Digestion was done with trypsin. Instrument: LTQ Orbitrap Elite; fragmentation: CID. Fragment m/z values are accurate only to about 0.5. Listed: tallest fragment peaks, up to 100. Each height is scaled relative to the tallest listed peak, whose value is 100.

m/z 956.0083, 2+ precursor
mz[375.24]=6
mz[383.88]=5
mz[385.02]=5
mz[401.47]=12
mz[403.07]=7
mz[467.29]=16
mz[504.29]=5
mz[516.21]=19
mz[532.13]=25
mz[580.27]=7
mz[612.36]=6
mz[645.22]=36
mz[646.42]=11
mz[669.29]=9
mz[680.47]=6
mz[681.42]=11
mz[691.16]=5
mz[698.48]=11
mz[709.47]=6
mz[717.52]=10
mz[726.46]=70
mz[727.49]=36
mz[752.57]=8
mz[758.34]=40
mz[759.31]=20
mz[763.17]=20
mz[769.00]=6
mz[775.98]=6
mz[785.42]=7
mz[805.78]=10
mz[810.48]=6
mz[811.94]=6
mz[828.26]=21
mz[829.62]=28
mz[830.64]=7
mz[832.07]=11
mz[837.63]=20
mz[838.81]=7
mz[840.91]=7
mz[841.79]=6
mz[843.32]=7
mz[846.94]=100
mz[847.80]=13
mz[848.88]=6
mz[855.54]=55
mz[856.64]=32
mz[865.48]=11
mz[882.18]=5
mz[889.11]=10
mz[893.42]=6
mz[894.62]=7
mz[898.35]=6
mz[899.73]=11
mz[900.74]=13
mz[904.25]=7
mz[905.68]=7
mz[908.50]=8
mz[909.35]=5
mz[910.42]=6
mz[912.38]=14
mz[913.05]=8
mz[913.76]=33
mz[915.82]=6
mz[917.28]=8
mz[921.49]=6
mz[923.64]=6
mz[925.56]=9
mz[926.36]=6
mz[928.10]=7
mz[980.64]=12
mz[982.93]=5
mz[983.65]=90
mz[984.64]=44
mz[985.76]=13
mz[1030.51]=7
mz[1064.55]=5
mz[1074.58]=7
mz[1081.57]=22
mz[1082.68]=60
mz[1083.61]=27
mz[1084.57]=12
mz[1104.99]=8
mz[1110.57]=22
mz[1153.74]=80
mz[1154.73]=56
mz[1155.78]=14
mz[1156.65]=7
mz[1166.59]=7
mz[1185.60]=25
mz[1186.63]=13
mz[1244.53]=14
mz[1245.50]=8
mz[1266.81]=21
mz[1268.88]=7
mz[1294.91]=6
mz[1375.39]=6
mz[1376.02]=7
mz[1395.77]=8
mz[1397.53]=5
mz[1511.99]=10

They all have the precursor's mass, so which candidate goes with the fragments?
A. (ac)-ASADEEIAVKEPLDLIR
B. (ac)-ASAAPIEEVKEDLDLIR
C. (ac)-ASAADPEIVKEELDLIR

A
Ion matches (b and y): 18 for A, 9 for B and 11 for C.

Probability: 0.99
Fragment annotation: 516.21 is b5 | 612.36 is y5-NH3 | 645.22 is b6 | 646.42 is b6 isotope | 698.48 is y12++ or b13++ | 709.47 is y6-NH3 | 726.46 is y6 | 727.49 is y6 isotope | 758.34 is b7 | 759.31 is b7 isotope | 763.17 is y13++ | 855.54 is y7 | 856.64 is y7 isotope | 899.73 is y16++ | 910.42 is b9-H2O | 983.65 is y8 | 984.64 is y8 isotope | 1082.68 is y9 | 1083.61 is y9 isotope | 1153.74 is y10 | 1154.73 is y10 isotope | 1185.60 is b11 | 1186.63 is b11 isotope | 1266.81 is y11